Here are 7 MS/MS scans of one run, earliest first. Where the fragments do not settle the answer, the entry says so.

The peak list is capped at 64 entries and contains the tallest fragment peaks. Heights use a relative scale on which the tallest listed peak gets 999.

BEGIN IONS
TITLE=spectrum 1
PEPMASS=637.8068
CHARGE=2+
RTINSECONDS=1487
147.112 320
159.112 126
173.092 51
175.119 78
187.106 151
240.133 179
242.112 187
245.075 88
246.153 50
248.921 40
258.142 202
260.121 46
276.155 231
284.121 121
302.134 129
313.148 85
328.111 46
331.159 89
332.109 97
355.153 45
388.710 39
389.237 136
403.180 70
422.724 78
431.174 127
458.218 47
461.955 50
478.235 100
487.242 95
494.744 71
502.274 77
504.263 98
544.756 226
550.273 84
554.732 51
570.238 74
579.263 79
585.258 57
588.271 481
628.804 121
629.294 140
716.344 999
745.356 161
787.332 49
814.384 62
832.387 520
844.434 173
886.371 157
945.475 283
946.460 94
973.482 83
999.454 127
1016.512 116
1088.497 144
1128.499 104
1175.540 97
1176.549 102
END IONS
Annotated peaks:
147.112,y1 +K
276.155,y2 +E
389.237,y3 +I
504.263,y4 +D
716.344,y6 +PD
844.434,y7 +K
422.724,y7^2
973.482,y8 +E
487.242,y8^2
1088.497,y9 +D
544.756,y9^2
1175.540,y10 +S
588.271,y10^2
187.106,b2 +VS
302.134,b3 +D
431.174,b4 +E
886.371,b8
999.454,b9 +I
1128.499,b10 +E
258.142,y2-H2O
478.235,y8-H2O^2
579.263,y10-H2O^2
284.121,b3-H2O
159.112,a2
403.180,a4
628.804,p-H2O^2
629.294,p-NH3^2
245.075,int DE
328.111,int PDD
332.109,int SDE
570.238,int PDDIE
1176.549,y10 M+1
Possible peptides: {"VSDEKPDDIEK": 0.99}
Molecular formula: C53H87N13O23
Cleavages seen: 9 of 10
Measured neutral mass: 1273.599 Da
Another precursor seems to contribute: ASTALSNEQQAR [z=2] - y1 175.119, y2 246.153, b3 260.121, b4 331.159, y6 745.356, y7 832.387, y8 945.475, y9 1016.512

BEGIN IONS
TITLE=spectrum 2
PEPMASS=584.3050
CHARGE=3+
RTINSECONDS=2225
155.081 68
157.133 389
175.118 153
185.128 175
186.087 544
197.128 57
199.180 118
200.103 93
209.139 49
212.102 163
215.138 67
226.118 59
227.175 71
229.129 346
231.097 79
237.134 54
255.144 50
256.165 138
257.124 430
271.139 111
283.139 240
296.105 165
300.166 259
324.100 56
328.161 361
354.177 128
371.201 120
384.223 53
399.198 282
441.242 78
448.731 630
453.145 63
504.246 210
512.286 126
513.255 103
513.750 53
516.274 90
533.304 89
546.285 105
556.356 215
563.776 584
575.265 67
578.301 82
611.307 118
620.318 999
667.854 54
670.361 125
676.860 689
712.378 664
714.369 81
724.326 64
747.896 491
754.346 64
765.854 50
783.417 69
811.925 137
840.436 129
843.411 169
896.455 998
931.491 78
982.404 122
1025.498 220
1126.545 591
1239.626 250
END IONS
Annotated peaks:
175.118,y1 +R
533.304,y4 +TKE
670.361,y5 +H
896.455,y7 +PE
448.731,y7^2
1025.498,y8 +E
513.255,y8^2
1126.545,y9 +T
563.776,y9^2
1239.626,y10 +I
620.318,y10^2
676.860,y11^2 +I
712.378,y12^2 +A
747.896,y13^2 +A
783.417,y14^2 +A
811.925,y15^2 +G
840.436,y16^2 +G
186.087,b3 +AGG
257.124,b4 +A
328.161,b5 +A
399.198,b6 +A
512.286,b7 +I
516.274,y4-NH3
504.246,y8-H2O^2
611.307,y10-H2O^2
667.854,y11-H2O^2
229.129,a4
300.166,a5
371.201,a6
578.301,p-H2O^3
157.133,int AI-CO
185.128,int AI
197.128,int IT-H2O
199.180,int II-CO
200.103,int GAA
215.138,int IT
227.175,int II
231.097,int TE
256.165,int AAI
271.139,int GAAA
Possible peptides: {"AGGAAAIITEPEHTKER": 0.99}
Molecular formula: C74H123N23O26
Cleavages seen: 13 of 16
Protein's organism: Cricetulus griseus
Measured neutral mass: 1749.893 Da

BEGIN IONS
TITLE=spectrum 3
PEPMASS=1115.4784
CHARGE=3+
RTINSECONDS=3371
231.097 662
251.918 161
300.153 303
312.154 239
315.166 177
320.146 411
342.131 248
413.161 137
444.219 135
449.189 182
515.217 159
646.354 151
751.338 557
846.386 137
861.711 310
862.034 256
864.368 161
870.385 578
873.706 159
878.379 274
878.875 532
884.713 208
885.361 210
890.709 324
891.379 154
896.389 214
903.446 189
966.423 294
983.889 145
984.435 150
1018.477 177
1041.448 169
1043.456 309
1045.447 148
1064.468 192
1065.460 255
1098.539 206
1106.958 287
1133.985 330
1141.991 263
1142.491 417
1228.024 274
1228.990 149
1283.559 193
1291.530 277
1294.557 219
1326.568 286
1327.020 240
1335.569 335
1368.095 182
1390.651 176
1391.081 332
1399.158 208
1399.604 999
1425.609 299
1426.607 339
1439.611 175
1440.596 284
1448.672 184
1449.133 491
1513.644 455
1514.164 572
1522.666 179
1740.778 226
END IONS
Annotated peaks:
320.146,y3 +TEA
449.189,y4 +E
300.153,b3 +AEV
751.338,b8
1064.468,b11 +PTD
1294.557,b13 +TE
1425.609,b14 +M
870.385,b17^2 +KGE
1141.991,b22^2
1045.447,y10-NH3
315.166,int KGE
1142.491,b22^2 M+1
1426.607,b14 M+1
Possible peptides: {"AEVAAGDHPTDTEMKGEPNNM[Oxidation]AGNQSQVETEA": 0.80, "AEVAAGDHPTDTEM[Oxidation]KGEPNNMAGNQSQVETEA": 0.10}
Measured neutral mass: 3343.413 Da

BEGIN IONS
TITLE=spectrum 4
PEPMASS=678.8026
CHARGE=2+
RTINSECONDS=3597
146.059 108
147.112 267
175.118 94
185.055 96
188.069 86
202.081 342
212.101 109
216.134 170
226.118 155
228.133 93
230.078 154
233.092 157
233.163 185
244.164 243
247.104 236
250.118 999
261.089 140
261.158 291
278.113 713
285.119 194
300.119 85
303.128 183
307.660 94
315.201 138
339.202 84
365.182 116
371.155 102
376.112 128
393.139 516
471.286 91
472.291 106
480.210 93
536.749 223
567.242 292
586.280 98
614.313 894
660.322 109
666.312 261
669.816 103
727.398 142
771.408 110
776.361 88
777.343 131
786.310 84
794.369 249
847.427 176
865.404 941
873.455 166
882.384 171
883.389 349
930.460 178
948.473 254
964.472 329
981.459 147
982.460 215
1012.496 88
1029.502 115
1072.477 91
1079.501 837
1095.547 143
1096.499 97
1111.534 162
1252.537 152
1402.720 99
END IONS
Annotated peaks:
147.112,y1 +K
365.182,y3 +SM
480.210,y4 +D
567.242,y5 +S
666.312,y6 +V
794.369,y7 +Q
865.404,y8 +A
964.472,y9 +V
1079.501,y10 +D
278.113,b2 +NY
393.139,b3 +D
776.361,y7-H2O
777.343,y7-NH3
261.089,b2-NH3
376.112,b3-NH3
250.118,a2
228.133,int QV
Possible peptides: {"NYDVAQVSDSMK": 0.99}
Molecular formula: C56H89N15O22S
Cleavages seen: 9 of 11
Protein's organism: Cricetulus griseus
Measured neutral mass: 1355.591 Da
Another precursor seems to contribute: SNTISKPYISNTLPSDAPK [z=3] - b2 202.081, y2 244.164, b3 303.128, y3 315.201, y6 614.313, y7 727.398, y13 1402.720

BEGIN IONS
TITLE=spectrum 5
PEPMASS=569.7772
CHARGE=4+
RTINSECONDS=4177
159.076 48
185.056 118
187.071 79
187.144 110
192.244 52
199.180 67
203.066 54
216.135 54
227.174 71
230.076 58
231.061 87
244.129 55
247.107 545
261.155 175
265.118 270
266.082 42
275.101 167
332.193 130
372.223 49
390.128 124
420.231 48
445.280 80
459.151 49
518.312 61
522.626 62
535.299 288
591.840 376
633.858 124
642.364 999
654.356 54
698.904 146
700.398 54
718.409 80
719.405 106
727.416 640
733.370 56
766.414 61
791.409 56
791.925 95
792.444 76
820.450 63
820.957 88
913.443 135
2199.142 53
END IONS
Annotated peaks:
261.155,y2 +NK
332.193,y3 +A
445.280,y4 +L
766.414,y7 +PSH
535.299,y9^2 +FR
591.840,y10^2 +L
642.364,y11^2 +T
698.904,y12^2 +I
727.416,y13^2 +G
820.450,y15^2 +GE
244.129,y2-NH3
633.858,y11-NH3^2
718.409,y13-H2O^2
275.101,b2-H2O
390.128,b3-H2O
265.118,a2
159.076,int GE-CO
187.071,int GE
203.066,int DD-CO
230.076,int DN
231.061,int DD
518.312,int TLFR
820.957,y15^2 M+1
Possible peptides: {"EYDDNGEGITLFRPSHLANK": 0.99}
Molecular formula: C99H150N28O34
Cleavages seen: 10 of 19
Measured neutral mass: 2275.080 Da

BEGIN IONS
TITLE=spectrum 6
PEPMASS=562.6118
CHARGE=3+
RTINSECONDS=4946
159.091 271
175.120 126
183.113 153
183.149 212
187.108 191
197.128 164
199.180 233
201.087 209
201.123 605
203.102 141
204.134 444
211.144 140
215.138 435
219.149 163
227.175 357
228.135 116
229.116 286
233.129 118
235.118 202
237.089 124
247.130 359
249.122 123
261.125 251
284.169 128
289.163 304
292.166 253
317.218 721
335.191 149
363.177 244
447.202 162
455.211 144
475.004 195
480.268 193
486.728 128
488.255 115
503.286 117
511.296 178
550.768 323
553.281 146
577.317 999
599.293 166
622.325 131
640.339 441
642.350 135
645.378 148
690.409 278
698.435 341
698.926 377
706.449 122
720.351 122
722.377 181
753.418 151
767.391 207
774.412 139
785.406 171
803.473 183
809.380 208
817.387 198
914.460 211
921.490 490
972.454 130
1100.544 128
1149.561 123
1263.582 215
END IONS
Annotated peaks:
247.130,y2 +DL
292.166,b2 +KY
972.454,b7
1100.544,b8 +Q
550.768,b8^2
599.293,b9^2 +P
720.351,b11^2 +IE
229.116,y2-H2O
159.091,imm W
Possible peptides: {"KYPYWPHQPIEDL": 0.90}
Molecular formula: C82H112N18O21
Cleavages seen: 5 of 12
Protein's organism: Cricetulus griseus
Measured neutral mass: 1684.814 Da

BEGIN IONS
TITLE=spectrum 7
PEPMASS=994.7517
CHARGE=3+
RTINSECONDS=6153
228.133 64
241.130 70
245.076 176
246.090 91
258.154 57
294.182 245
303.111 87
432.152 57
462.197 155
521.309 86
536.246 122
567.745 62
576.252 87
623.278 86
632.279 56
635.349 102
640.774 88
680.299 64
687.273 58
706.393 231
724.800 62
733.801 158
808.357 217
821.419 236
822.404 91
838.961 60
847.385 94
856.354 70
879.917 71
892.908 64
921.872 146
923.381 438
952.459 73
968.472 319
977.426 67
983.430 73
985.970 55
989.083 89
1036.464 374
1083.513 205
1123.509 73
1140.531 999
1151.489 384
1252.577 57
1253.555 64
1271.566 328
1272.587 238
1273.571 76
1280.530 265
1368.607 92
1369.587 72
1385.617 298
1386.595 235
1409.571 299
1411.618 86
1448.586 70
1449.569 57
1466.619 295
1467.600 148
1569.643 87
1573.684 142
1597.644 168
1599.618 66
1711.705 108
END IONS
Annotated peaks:
294.182,y2 +FK
521.309,y4 +NI
635.349,y5 +N
706.393,y6 +A
821.419,y7 +D
968.472,y8 +F
1083.513,y9 +D
1140.531,y10 +G
1271.566,y11 +M
1385.617,y12 +N
1573.684,y14 +GM
258.154,b2 +TR
536.246,b4 +YD
623.278,b5 +S
680.299,b6 +G
808.357,b7 +Q
923.381,b8 +D
462.197,b8^2
1036.464,b9 +L
1151.489,b10 +D
576.252,b10^2
1280.530,b11 +E
640.774,b11^2
1409.571,b12 +E
1466.619,b13 +G
733.801,b13^2
1597.644,b14 +M
1711.705,b15 +N
856.354,b15^2
921.872,b16^2 +M
1123.509,y10-NH3
1253.555,y11-H2O
1368.607,y12-NH3
241.130,b2-NH3
567.745,b10-NH3^2
1448.586,b13-H2O
1449.569,b13-NH3
724.800,b13-H2O^2
1569.643,a14
989.083,p-NH3^3
228.133,int NI
245.076,int DE
246.090,int MN
303.111,int GMN
432.152,int EGMN
Possible peptides: {"TRYDSGQDLDEEGMNMGDFDANNIFK": 0.99}
Molecular formula: C124H184N34O48S2
Cleavages seen: 21 of 25
Measured neutral mass: 2981.233 Da

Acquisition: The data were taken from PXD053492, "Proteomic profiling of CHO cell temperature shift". The sample originates from Cricetulus griseus. Sample details: strain: CHO-K1 (monoclonal antibody producing); material: cells; medium: SFM-II; treatment: temperature shift to 31 °C. Peptides were generated by digestion with trypsin. The mass spectrometer used was Orbitrap Eclipse, with HCD as the fragmentation method.